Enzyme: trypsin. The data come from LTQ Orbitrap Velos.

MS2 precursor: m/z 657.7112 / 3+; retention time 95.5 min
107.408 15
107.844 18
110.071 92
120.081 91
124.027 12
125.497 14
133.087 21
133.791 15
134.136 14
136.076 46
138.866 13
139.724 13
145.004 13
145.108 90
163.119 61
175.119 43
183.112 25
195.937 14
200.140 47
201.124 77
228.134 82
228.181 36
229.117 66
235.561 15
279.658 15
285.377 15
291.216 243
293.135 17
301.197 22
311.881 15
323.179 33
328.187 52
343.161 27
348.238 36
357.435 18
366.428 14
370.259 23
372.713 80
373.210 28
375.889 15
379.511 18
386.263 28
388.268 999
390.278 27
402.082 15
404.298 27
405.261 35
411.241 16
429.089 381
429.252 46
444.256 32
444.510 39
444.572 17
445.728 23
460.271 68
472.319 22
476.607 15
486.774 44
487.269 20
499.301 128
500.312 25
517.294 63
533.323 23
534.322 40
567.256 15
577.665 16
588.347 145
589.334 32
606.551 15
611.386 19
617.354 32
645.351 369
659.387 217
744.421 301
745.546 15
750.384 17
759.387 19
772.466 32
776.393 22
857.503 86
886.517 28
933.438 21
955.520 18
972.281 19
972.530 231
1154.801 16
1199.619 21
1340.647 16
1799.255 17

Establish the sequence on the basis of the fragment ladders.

Since the precursor at m/z 657.7112 has charge 3+, its neutral mass is 1970.112 Da.

We read the y series from the C-terminus, starting from water plus a proton (19.018):
y1 291.216: +272.198 = K(+144.10)
y2 388.268: +97.052 = P
y4 588.347: +200.079 = possibly A + E
y5 659.387: +71.040 = A
y6 772.466: +113.079 = L/I
y7 886.517: +114.051 = N
Intact peptide (MH+) less the final y ion: 1084.60 = a stretch that the mass alone does not identify

b-ion series, N-terminus onward, starting at 1.007 (a proton):
b(n) 460.271: +459.264 = a stretch that the mass alone does not identify
b(n) 517.294: +57.023 = G
b(n) 645.351: +128.057 = Q
b(n) 744.421: +99.070 = V
b(n) 857.503: +113.082 = L/I
b(n) 972.530: +115.027 = D

Across the two ladders, b 972.530 to the complement of y 886.517: 113.08 = L/I

Partial sequence: <gap 459.264>GQVLDLNLA<gap 200.079>PK[iTRAQ4plex]. I and L are not distinguished.

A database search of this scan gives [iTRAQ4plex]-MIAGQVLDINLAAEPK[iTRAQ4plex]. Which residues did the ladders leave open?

459.264 Da is [iTRAQ4plex]-MIA, whose residues add up to 459.264.
200.079 Da is AE, whose residues add up to 200.080.
Total: 1970.111 Da calculated, 1970.112 Da from the precursor.

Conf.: firm, 99%
Ion assignments: 291.216 = y1, 388.268 = y2, 588.347 = y4, 659.387 = y5, 772.466 = y6, 886.517 = y7, 460.271 = b3, 517.294 = b4, 645.351 = b5, 744.421 = b6, 857.503 = b7, 972.530 = b8, 370.259 = y2-H2O, 499.301 = y3-H2O, 617.354 = a5, 200.140 = int QV-CO, 201.124 = int LD-CO, 228.134 = int QV, 229.117 = int LD, 328.187 = int VLD, 343.161 = int DIN, 145.108 = cleaved tag